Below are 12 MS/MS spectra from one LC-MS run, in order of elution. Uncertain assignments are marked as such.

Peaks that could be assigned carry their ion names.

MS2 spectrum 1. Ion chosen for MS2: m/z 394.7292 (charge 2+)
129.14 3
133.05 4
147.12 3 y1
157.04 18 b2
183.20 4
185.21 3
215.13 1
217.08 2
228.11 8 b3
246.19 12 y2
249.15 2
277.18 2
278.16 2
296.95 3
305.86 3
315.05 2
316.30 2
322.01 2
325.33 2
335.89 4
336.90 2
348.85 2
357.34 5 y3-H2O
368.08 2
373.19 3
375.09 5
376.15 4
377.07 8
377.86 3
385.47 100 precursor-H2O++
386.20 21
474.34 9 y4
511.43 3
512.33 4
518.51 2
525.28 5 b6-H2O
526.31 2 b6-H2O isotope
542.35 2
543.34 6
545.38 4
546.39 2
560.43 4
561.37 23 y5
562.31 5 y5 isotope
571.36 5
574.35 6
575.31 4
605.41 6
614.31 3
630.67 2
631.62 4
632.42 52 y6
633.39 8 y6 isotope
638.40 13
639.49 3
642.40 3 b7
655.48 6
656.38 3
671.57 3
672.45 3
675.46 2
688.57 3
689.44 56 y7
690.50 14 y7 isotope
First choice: VGASVEVK
How sure: 99%
Formula: C34H61N9O12; Bond coverage: 6 of 7; Organism: Bacillus subtilis; Stretches of unproven order: V5-E6

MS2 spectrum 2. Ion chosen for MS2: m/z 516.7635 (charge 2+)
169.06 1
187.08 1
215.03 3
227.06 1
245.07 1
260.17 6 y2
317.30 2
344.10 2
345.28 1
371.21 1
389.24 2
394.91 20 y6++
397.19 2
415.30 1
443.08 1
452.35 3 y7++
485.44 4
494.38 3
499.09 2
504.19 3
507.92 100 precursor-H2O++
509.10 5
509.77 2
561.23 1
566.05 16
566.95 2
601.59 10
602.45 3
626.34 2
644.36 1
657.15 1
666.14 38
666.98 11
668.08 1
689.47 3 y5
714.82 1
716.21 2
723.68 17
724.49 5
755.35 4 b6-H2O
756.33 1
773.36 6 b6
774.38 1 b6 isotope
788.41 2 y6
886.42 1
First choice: EDVKD(cam)ELK
How sure: 50%
Alternatives: EDVK(cam)DELK (confidence 25%); something unlisted (confidence 25%)

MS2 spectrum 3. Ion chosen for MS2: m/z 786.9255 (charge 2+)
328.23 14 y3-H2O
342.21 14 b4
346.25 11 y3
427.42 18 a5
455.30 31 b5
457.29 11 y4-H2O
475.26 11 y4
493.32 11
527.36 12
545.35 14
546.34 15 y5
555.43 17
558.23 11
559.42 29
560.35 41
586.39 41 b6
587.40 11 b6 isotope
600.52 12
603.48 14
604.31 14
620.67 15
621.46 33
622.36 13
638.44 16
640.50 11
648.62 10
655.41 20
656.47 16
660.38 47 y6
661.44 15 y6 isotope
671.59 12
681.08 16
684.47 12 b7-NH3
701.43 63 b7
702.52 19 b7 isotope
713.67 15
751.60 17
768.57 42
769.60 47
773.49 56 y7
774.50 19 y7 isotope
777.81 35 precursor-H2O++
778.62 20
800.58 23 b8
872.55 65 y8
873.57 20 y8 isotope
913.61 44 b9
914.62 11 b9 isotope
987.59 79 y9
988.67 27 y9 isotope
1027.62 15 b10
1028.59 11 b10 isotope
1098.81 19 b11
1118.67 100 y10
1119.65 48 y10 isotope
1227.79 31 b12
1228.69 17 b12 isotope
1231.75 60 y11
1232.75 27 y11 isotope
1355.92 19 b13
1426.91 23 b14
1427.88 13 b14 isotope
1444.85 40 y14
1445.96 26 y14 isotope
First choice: KGGVIMDVINAEQAK
How sure: 99%
Formula: C67H117N19O22S; Bond coverage: 12 of 14; Organism: Bacillus subtilis; Stretches of unproven order: G2-V4

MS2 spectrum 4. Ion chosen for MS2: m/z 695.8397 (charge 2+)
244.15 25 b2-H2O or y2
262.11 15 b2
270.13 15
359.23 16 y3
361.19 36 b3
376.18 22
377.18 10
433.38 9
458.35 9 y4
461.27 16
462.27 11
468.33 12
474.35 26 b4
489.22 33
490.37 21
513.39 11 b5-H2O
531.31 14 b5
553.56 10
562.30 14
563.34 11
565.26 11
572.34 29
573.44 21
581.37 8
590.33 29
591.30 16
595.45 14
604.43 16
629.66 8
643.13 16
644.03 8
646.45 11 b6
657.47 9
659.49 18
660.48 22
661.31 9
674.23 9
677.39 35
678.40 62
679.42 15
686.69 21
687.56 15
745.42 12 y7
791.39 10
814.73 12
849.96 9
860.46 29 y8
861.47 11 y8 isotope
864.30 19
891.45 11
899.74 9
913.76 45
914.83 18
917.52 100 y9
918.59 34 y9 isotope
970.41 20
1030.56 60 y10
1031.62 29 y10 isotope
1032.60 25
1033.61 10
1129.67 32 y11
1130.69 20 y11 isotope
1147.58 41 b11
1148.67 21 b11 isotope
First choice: TC(cam)VIGN(deam)GMVVDPK
How sure: 99%
Formula: C58H99N15O20S2; Bond coverage: 8 of 12; Organism: Bacillus subtilis; Stretches of unproven order: T1-C2, G7-V9, P12-K13

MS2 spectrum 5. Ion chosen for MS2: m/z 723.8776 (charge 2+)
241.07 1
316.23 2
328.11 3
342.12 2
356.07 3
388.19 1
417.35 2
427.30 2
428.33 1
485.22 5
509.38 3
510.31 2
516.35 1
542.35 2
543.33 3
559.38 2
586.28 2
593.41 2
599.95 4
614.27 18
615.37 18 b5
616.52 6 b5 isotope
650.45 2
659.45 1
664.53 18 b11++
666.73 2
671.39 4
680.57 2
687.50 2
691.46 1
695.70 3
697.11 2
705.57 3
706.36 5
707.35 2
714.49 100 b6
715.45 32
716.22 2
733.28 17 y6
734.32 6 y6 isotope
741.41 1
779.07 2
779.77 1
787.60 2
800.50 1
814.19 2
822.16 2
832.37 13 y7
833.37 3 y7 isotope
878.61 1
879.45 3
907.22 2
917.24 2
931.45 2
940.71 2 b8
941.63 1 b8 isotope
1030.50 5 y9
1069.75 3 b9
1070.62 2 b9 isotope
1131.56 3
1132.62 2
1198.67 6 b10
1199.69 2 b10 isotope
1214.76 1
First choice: IFRVVVPEEEET
How sure: 99%
Formula: C65H103N15O22; Bond coverage: 7 of 11; Organism: Bacillus subtilis; Stretches of unproven order: I1-R3, P7-E8

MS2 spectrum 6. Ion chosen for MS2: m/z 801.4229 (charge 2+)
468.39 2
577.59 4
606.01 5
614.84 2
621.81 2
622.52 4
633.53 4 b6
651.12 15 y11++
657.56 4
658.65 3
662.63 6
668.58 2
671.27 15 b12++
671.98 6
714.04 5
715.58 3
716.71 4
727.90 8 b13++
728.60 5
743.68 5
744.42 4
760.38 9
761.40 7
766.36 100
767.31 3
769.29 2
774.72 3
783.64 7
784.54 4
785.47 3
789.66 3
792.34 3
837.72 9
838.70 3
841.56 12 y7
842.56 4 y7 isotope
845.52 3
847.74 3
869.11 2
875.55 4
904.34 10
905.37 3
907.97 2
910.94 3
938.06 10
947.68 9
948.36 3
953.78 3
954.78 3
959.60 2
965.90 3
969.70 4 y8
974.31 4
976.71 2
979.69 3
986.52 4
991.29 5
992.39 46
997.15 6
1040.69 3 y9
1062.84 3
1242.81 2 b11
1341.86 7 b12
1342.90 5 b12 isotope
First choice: IGMPYAQPDRIVIE
How sure: 99%
Formula: C72H116N18O21S; Bond coverage: 7 of 13; Organism: Bacillus subtilis; Stretches of unproven order: I1-M3, P4-Y5, P8-I11

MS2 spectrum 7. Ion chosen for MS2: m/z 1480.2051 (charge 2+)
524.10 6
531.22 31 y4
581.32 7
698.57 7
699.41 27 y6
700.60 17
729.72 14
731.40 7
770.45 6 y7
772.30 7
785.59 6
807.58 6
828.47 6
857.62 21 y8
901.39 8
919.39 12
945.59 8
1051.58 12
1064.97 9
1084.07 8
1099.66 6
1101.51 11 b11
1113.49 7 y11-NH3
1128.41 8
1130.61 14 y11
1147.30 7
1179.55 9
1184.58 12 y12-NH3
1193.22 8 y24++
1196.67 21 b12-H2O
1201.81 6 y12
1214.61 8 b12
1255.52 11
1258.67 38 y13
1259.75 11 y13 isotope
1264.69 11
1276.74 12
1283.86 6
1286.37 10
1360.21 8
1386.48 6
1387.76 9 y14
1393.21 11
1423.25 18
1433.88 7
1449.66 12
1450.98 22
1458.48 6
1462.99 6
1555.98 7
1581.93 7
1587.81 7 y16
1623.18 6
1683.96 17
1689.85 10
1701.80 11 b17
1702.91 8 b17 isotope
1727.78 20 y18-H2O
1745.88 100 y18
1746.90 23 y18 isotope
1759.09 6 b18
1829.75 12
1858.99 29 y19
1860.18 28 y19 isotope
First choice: DSGDTVQVGEIIGTISEGAGESSAPAPTE(cam)K
How sure: 35%
Alternatives: something unlisted (confidence 65%)

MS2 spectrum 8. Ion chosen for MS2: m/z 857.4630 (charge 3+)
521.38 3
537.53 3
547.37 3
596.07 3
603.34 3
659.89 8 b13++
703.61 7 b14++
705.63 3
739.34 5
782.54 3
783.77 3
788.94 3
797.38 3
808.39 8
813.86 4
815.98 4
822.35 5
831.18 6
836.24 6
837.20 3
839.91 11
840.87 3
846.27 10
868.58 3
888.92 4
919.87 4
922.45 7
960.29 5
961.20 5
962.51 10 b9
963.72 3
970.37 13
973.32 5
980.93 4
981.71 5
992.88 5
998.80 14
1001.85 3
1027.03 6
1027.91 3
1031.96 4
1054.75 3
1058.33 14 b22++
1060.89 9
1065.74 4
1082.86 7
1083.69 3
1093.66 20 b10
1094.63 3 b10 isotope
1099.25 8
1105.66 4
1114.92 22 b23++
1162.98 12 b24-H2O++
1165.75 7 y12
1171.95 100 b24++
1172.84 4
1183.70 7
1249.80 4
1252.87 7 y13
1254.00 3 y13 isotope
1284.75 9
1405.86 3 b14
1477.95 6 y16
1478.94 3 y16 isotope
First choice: LEELGVHAIMPGASPIGSGQGILNPL
How sure: 90%
Formula: C114H188N30O35S; Bond coverage: 7 of 25; Organism: Bacillus subtilis; Stretches of unproven order: L1-I9, P11-A13, P15-I22, P25-L26

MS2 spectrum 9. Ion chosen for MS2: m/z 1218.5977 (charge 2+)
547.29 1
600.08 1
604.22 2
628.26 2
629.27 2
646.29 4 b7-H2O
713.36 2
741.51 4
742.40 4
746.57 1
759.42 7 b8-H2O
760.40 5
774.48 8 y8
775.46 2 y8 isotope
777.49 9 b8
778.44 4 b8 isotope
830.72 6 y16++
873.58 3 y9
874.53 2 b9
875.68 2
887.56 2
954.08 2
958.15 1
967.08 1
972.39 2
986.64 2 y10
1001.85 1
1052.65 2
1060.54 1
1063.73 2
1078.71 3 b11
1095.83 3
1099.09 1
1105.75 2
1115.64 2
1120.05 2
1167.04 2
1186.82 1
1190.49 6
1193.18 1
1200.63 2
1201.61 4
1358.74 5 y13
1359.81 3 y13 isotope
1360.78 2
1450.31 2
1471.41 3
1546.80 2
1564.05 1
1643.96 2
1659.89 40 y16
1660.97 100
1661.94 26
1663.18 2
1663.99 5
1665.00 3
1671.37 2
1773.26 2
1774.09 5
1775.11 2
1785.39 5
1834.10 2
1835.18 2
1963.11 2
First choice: EVGSGSFIPGFEDQLVGLEAGAEK
How sure: 90%
Formula: C108H166N26O38; Bond coverage: 6 of 23; Organism: Bacillus subtilis; Stretches of unproven order: E1-I8, G10-F11, E12-Q14, G17-K24

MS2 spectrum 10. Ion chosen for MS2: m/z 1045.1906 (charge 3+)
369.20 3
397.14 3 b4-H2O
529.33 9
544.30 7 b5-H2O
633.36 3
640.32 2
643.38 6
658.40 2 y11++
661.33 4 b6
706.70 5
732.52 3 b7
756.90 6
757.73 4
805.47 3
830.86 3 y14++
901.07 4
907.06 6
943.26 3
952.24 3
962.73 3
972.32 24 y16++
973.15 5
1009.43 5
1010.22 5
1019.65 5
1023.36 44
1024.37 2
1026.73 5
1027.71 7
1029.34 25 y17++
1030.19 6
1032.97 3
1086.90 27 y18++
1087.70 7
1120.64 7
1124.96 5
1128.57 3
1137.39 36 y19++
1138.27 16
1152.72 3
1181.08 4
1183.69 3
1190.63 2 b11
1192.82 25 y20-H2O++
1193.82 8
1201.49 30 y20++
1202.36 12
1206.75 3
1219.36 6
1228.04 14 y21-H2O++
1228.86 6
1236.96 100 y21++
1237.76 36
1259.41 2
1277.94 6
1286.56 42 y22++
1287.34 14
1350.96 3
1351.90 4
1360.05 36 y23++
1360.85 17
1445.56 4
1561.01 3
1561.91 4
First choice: EDGIFVAQTDNPWFTPELITN(deam)VQRDVK
How sure: 50%
Alternatives: EDGIFVAQTDNPWFTPELITNVQ(deam)RDVK (confidence 35%)
Organism: Bacillus subtilis

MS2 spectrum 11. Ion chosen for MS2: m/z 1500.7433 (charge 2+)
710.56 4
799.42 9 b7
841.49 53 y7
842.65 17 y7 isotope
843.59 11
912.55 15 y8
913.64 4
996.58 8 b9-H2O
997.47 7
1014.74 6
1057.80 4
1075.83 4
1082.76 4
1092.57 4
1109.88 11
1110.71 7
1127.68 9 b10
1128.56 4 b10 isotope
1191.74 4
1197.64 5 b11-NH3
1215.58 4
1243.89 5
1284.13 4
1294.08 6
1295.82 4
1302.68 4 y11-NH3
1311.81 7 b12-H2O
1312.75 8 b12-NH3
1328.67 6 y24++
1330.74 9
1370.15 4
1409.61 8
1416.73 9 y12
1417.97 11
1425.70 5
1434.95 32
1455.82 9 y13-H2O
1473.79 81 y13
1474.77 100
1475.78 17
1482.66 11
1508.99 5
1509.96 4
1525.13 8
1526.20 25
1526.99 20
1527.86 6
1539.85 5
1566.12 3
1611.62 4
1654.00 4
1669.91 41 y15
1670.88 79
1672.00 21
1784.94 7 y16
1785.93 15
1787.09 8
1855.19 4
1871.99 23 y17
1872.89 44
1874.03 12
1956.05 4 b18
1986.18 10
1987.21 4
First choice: DINTILENTISDPVGPEFMAPPTREEI with an M+2 precursor
How sure: 75%
Alternatives: DINTILEN(deam)TISDPVGPEFMAPPTREEI with an M+1 precursor (confidence 15%); DIN(deam)TILENTISDPVGPEFMAPPTREEI with an M+1 precursor (confidence 5%)
Organism: Bacillus subtilis

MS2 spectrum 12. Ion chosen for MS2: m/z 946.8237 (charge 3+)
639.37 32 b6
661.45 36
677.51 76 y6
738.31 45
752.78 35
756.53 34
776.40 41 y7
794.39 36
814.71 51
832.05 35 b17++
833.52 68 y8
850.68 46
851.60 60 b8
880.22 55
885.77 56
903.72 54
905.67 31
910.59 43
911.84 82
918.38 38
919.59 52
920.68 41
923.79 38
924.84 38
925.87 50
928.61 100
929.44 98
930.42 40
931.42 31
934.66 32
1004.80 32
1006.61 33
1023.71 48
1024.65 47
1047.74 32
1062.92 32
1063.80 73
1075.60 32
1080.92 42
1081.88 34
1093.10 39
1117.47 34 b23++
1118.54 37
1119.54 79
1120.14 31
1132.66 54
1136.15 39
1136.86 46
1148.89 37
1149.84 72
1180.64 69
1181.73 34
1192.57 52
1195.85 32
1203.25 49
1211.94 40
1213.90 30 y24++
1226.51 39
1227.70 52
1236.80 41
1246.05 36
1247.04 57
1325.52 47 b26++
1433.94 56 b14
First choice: VEIAPEVIEVIAGIAASEVDGVAEMRGN
How sure: 90%
Formula: C122H204N32O43S; Bond coverage: 10 of 27; Organism: Bacillus subtilis; Stretches of unproven order: V1-A4, P5-E6, V7-I8, E9-I14, A15-S17, E18-D20, E24-R26, G27-N28

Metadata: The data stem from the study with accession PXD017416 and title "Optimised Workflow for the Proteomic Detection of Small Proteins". The origin of the sample is Bacillus subtilis subsp. subtilis str. 168. Experimental condition: strain: 168 trp+; material: cells (intracellular proteins); extract: Lys-C digest; method: LTQ Orbitrap Elite, CID. Ion dissociation was performed by CID. Fragment tolerance: 0.5 m/z.